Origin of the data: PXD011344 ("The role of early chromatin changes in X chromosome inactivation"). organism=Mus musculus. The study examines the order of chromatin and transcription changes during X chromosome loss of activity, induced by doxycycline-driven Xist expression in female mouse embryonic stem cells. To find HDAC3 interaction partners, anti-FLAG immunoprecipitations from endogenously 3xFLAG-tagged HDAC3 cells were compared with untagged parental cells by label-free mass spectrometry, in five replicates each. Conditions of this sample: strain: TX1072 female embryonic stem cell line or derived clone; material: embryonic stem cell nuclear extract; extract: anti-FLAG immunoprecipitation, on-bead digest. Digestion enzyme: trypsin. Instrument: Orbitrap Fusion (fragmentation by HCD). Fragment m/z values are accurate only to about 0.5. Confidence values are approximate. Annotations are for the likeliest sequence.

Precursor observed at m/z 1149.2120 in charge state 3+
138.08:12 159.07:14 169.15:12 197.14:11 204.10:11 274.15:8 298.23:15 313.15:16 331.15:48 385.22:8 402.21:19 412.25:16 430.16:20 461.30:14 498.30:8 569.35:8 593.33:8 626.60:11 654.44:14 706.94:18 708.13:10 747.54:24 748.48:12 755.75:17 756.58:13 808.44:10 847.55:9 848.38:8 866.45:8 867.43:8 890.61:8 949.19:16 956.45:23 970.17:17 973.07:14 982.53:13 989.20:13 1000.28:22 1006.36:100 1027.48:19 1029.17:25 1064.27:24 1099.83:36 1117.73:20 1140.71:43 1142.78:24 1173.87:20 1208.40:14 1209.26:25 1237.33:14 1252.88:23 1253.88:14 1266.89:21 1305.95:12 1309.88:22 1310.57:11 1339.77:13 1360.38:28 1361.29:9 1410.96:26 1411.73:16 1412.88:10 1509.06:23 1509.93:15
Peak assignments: y4 at 461.30 | y9 at 956.45 | y10 at 1027.48 | y13 at 1339.77 | y15(2+) at 747.54 | y17(2+) at 847.55 | y20(2+) at 970.17 | y22(2+) at 1064.27 | y23(2+) at 1099.83 | y27(2+) at 1309.88 | y28(2+) at 1360.38 | y29(2+) at 1410.96 | y31(2+) at 1509.06 | y31(3+) at 1006.36 | b2 at 159.07 | b4 at 331.15 | b5 at 430.16 | y11-H2O(2+) at 569.35 | b4-H2O at 313.15 | b5-H2O at 412.25 | a5 at 402.21
Putative peptide: SAGDVPVTTSDAFATSGGMAEPGSPKAPVSPDSAQR
Match confidence: fairly confident
Modified residues: none
Precursor mass error: +1.1 ppm
Share of listed intensity explained: 45%
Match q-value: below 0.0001
Source protein: Undifferentiated embryonic cell transcription factor 1 (Utf1, Q6J1H4)
Position in protein: 25-60
Precursor neutral mass: 3444.614 Da
Residues whose order the peaks leave open: S1-A2, G3-D4, P6-V7, S10-F13, T15-S16, G17-M19, A20-E21, P22-G23, S24-K26, P28-D32, S33-R36